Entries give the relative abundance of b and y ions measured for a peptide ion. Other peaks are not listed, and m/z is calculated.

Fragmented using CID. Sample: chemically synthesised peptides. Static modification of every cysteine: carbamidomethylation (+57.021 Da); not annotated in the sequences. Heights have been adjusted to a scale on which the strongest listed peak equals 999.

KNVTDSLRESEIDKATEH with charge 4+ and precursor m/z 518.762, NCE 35
156.077=97 "y1"
195.771=1 "y5(3+)"
222.134=1 "b4(2+)"
229.106=9 "y4(2+)"
234.114=1 "y6(3+)"
243.145=16 "b2"
271.808=1 "y7(3+)"
285.119=71 "y2"
293.153=123 "y5(2+)"
305.507=3 "b8(3+)"
323.164=1 "b6(2+)"
342.214=30 "b3"
343.833=2 "y9(3+)"
348.521=6 "b9(3+)"
350.667=47 "y6(2+)"
377.532=3 "b10(3+)"
386.167=56 "y3"
386.847=10 "y10(3+)"
407.209=148 "y7(2+)"
420.546=4 "b11(3+)"
438.881=55 "y11(3+)"
443.261=11 "b4"
457.204=210 "y4"
457.756=63 "b8(2+)"
458.240=63 "b12(3+)"
471.730=19 "y8(2+)"
476.576=37 "y12(3+)"
496.583=39 "b13(3+)"
505.586=990 "y13(3+)"
522.278=4 "b9(2+)"
539.281=9 "b14(3+)"
543.929=18 "y14(3+)"
558.288=167 "b5"
562.960=38 "b15(3+)"
565.794=26 "b10(2+)"
577.611=165 "y15(3+)"
579.767=21 "y10(2+)"
585.299=70 "y5"
596.643=20 "b16(3+)"
610.634=450 "y16(3+)"
630.315=406 "b11(2+)"
639.657=226 "b17(3+)"
645.320=46 "b6"
648.648=999 "y17(3+)"
657.818=16 "y11(2+)"
686.857=129 "b12(2+)"
700.326=123 "y6"
714.360=28 "y12(2+)"
744.370=345 "b13(2+)"
757.876=55 "y13(2+)"
808.418=38 "b14(2+)"
813.410=23 "y7"
815.389=71 "y14(2+)"
843.936=12 "b15(2+)"
865.913=474 "y15(2+)"
914.505=1 "b8"
915.447=17 "y16(2+)"
942.453=8 "y8"
958.982=1 "b17(2+)"
972.469=1 "y17(2+)"
1029.485=4 "y9"
1043.548=2 "b9"
1130.580=4 "b10"
1158.527=2 "y10"
1259.623=1 "b11"
1487.734=1 "b13"

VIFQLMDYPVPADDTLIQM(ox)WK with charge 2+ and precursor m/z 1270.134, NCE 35
360.228=3 "b3"
480.228=28 "y3"
488.287=20 "b4"
601.371=40 "b5"
608.286=109 "y4"
667.326=5 "y11(2+)"
721.370=68 "y5"
732.411=50 "b6"
765.387=9 "y13(2+)"
834.454=33 "y6"
847.438=102 "b7"
904.432=5 "y15(2+)"
935.502=41 "y7"
969.952=11 "y16(2+)"
1010.502=443 "b8"
1026.495=35 "y17(2+)"
1050.529=45 "y8"
1090.524=47 "y18(2+)"
1107.554=40 "b9"
1165.556=84 "y9"
1206.623=395 "b10"
1220.600=11 "y20(2+)"
1236.593=17 "y10"
1303.676=6 "b11"
1333.646=999 "y11"
1374.713=29 "b12"
1432.714=51 "y12"
1489.740=14 "b13"
1529.767=836 "y13"
1604.766=267 "b14"
1692.830=175 "y14"
1705.814=8 "b15"
1807.857=75 "y15"
1818.898=22 "b16"
1931.982=90 "b17"
1938.898=66 "y16"

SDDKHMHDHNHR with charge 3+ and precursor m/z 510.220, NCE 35
175.119=125 "y1"
203.066=67 "b2"
282.143=231 "y4(2+)"
312.178=54 "y2"
318.093=103 "b3"
339.657=134 "y5(2+)"
408.186=201 "y6(2+)"
426.177=203 "b7(2+)"
426.221=203 "y3"
446.188=117 "b4"
473.707=136 "y7(2+)"
483.690=533 "b8(2+)"
542.236=999 "y8(2+)"
552.220=303 "b9(2+)"
563.280=357 "y4"
583.247=17 "b5"
606.284=291 "y9(2+)"
609.241=23 "b10(2+)"
663.797=356 "y10(2+)"
677.771=354 "b11(2+)"
714.288=69 "b6"
815.366=56 "y6"
851.346=52 "b7"
946.406=32 "y7"
966.373=120 "b8"

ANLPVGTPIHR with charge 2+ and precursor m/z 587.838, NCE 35
175.119=13 "y1"
186.087=106 "b2"
299.171=96 "b3"
312.178=30 "y2"
312.185=30 "y5(2+)"
340.696=8 "y6(2+)"
390.230=10 "y7(2+)"
396.224=15 "b4"
425.262=7 "y3"
438.756=999 "y8(2+)"
495.293=409 "b5"
495.298=409 "y9(2+)"
522.315=310 "y4"
552.314=36 "b6"
552.320=36 "y10(2+)"
623.362=65 "y5"
653.362=66 "b7"
680.384=330 "y6"
750.414=1 "b8"
779.452=94 "y7"
863.499=11 "b9"
876.505=798 "y8"
989.589=18 "y9"
1000.557=60 "b10"
1103.632=1 "y10"

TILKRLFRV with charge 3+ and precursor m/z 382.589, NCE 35
118.086=1 "y1"
211.132=1 "y3(2+)"
215.139=40 "b2"
274.187=1 "y2"
306.713=3 "b5(2+)"
328.223=4 "b3"
345.724=13 "y5(2+)"
363.255=4 "b6(2+)"
409.772=62 "y6(2+)"
421.256=3 "y3"
436.789=1 "b7(2+)"
456.318=1 "b4"
466.314=999 "y7(2+)"
514.840=4 "b8(2+)"
522.856=47 "y8(2+)"
534.340=6 "y4"
612.419=1 "b5"
690.441=1 "y5"
872.572=1 "b7"

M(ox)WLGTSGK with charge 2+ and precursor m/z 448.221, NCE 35
147.113=20 "y1"
204.134=61 "y2"
225.121=58 "y5(2+)"
291.166=170 "y3"
334.122=529 "b2"
392.214=80 "y4"
504.228=31 "b4"
562.320=999 "y6"
605.275=28 "b5"
692.307=17 "b6"
748.399=108 "y7"
749.329=29 "b7"

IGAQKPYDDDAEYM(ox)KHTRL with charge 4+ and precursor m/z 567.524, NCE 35
171.113=41 "b2"
195.129=4 "y3(2+)"
242.150=34 "b3"
263.658=45 "y4(2+)"
267.818=4 "y6(3+)"
288.203=12 "y2"
298.182=2 "b6(2+)"
365.187=25 "y8(3+)"
370.208=38 "b4"
379.713=14 "b7(2+)"
388.866=2 "y9(3+)"
389.251=76 "y3"
401.224=21 "y6(2+)"
437.227=78 "b8(2+)"
465.550=70 "y11(3+)"
482.755=91 "y7(2+)"
494.740=99 "b9(2+)"
498.303=65 "b5"
503.893=71 "y12(3+)"
526.310=143 "y4"
547.277=117 "y8(2+)"
552.254=682 "b10(2+)"
558.247=64 "y13(3+)"
581.263=13 "b15(3+)"
582.795=200 "y9(2+)"
587.772=12 "b11(2+)"
595.356=17 "b6"
633.297=266 "y15(3+)"
640.309=152 "y10(2+)"
652.294=36 "b12(2+)"
654.405=42 "y5"
660.632=23 "b17(3+)"
675.983=47 "y16(3+)"
697.822=999 "y11(2+)"
699.662=40 "y17(3+)"
712.665=452 "b18(3+)"
755.336=110 "y12(2+)"
758.420=31 "b7"
801.440=32 "y6"
807.343=24 "b14(2+)"
836.867=18 "y13(2+)"
871.391=27 "b15(2+)"
873.446=28 "b8"
885.394=515 "y14(2+)"
949.441=66 "y15(2+)"
964.503=11 "y7"
988.473=15 "b9"
990.444=23 "b17(2+)"
1013.470=5 "y16(2+)"
1048.989=1 "y17(2+)"
1093.546=1 "y8"
1103.500=5 "b10"
1164.583=2 "y9"
1174.537=2 "b11"
1279.610=2 "y10"
1303.580=1 "b12"
1466.643=1 "b13"
1613.679=1 "b14"

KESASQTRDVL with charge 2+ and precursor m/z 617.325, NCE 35
231.170=24 "y2"
252.127=3 "b5(2+)"
258.145=100 "b2"
302.177=2 "y5(2+)"
316.156=2 "b6(2+)"
345.177=37 "b3"
346.197=10 "y3"
366.206=4 "y6(2+)"
409.722=12 "y7(2+)"
416.214=52 "b4"
444.730=73 "b8(2+)"
445.241=31 "y8(2+)"
488.757=15 "y9(2+)"
502.244=956 "b9(2+)"
502.298=956 "y4"
503.246=366 "b5"
551.778=712 "b10(2+)"
553.278=26 "y10(2+)"
603.346=204 "y5"
631.305=41 "b6"
731.405=159 "y6"
732.352=70 "b7"
818.437=453 "y7"
888.453=28 "b8"
889.474=236 "y8"
976.506=999 "y9"
1003.480=47 "b9"
1102.549=18 "b10"
1105.548=715 "y10"

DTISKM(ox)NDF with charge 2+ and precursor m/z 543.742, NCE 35
166.086=114 "y1"
217.082=157 "b2"
281.113=66 "y2"
330.166=101 "b3"
346.668=2 "b6(2+)"
379.163=63 "y6(2+)"
395.156=33 "y3"
403.689=5 "b7(2+)"
417.198=187 "b4"
435.705=873 "y7(2+)"
461.203=643 "b8(2+)"
486.229=26 "y8(2+)"
670.286=230 "y5"
692.328=49 "b6"
757.319=999 "y6"
806.371=80 "b7"
870.403=274 "y7"
921.398=356 "b8"

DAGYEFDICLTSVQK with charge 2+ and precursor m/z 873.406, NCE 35
244.093=2 "b3"
275.171=46 "y2"
374.240=49 "y3"
407.156=90 "b4"
418.221=1 "y7(2+)"
461.272=503 "y4"
532.276=2 "y9(2+)"
536.199=180 "b5"
562.320=325 "y5"
605.810=9 "y10(2+)"
670.332=31 "y11(2+)"
675.404=210 "y6"
683.267=214 "b6"
751.863=133 "y12(2+)"
780.374=226 "y13(2+)"
798.294=185 "b7"
815.893=36 "y14(2+)"
835.434=999 "y7"
911.378=488 "b8"
948.518=338 "y8"
1063.545=538 "y9"
1071.409=120 "b9"
1184.493=267 "b10"
1210.614=811 "y10"
1285.541=508 "b11"
1339.656=500 "y11"
1372.573=45 "b12"
1471.641=42 "b13"
1502.720=63 "y12"
1559.741=27 "y13"
1599.700=119 "b14"

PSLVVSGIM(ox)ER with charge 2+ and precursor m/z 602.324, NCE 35
175.119=16 "y1"
185.092=47 "b2"
298.176=226 "b3"
304.162=32 "y2"
311.155=7 "y5(2+)"
397.245=412 "b4"
404.205=11 "y7(2+)"
451.197=106 "y3"
453.739=7 "y8(2+)"
496.313=337 "b5"
510.281=26 "y9(2+)"
553.797=9 "y10(2+)"
564.281=89 "y4"
583.345=216 "b6"
621.302=505 "y5"
640.366=31 "b7"
708.334=999 "y6"
753.451=48 "b8"
807.403=937 "y7"
900.486=34 "b9"
906.471=310 "y8"
1019.555=131 "y9"
1029.529=43 "b10"
1106.587=51 "y10"